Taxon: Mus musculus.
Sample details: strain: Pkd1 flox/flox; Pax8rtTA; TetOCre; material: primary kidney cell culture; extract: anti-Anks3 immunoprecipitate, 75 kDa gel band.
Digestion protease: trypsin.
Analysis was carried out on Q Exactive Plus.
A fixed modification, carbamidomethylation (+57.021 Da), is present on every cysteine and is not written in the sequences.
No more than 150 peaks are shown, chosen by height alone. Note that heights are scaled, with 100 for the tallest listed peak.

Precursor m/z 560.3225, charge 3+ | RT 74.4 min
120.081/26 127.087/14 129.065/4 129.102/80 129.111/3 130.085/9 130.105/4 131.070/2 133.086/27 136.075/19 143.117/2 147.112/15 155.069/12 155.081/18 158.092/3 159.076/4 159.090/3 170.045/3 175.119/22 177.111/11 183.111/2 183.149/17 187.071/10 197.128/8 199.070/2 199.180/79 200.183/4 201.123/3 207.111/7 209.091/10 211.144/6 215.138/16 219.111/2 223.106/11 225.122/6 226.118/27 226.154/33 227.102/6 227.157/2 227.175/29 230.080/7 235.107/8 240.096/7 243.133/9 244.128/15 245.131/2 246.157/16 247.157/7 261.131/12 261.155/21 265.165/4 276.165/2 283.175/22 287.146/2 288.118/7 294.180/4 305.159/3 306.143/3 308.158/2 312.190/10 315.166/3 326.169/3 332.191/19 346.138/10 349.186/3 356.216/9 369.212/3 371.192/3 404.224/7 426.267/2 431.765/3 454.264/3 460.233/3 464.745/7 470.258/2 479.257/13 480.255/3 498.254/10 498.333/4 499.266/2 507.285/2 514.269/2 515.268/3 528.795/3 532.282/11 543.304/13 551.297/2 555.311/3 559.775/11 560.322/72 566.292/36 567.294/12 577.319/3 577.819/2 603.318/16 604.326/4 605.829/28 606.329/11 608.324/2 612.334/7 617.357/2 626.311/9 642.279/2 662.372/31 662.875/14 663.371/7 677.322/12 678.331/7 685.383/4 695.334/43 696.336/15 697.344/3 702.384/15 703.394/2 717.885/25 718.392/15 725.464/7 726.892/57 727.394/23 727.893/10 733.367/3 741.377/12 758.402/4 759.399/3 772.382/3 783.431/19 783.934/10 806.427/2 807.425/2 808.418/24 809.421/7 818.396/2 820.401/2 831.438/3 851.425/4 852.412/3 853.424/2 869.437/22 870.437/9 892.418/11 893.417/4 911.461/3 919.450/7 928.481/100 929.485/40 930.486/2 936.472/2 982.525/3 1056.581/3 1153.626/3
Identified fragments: y1-NH3 = 158.092; y1 = 175.119; a2 = 199.180; a2 isotope = 200.183; b2 = 227.175; y2 = 276.165; internal GPK = 283.175; internal PEV-H2O = 308.158; internal PEV = 326.169; b3 = 356.216; y3 = 404.224; y8++ = 464.745; y4-H2O = 514.269; y9++ = 528.795; y4 = 532.282; prec+++ = 560.322; y10++ = 577.319; y10++ isotope = 577.819; y5 = 603.318; y5 isotope = 604.326; y11++ = 605.829; y11++ isotope = 606.329; y12++ = 662.372; y12++ isotope = 662.875; y12++ 2nd isotope = 663.371; y6 = 702.384; y6 isotope = 703.394; y13-H2O++ = 717.885; y13-H2O++ isotope = 718.392; y13++ = 726.892; y13++ isotope = 727.394; y13++ 2nd isotope = 727.893; y14++ = 783.431; y14++ isotope = 783.934; y8-NH3 = 911.461; y8 = 928.481; y8 isotope = 929.485; y8 2nd isotope = 930.486; y9 = 1056.581; y10 = 1153.626
Best match: LLELGPKPEVAQQTR (confidence 99%)
Chemical formula: C74H127N21O23
Error: +2.6 ppm
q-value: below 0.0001
Observed mass: 1677.946 Da
Stretches of unproven order: P8-E9
Probably mixed in: DKPITGEQIESFANK [z=3] - y1 = 147.112; b2 = 244.128; y2 = 261.155; y3 = 332.191; b4 = 454.264; y4 = 479.257; b5 = 555.311; y5 = 566.292; b6 = 612.334; y6 = 695.334; b7 = 741.377; y7 = 808.418; b8 = 869.437; y8 = 936.472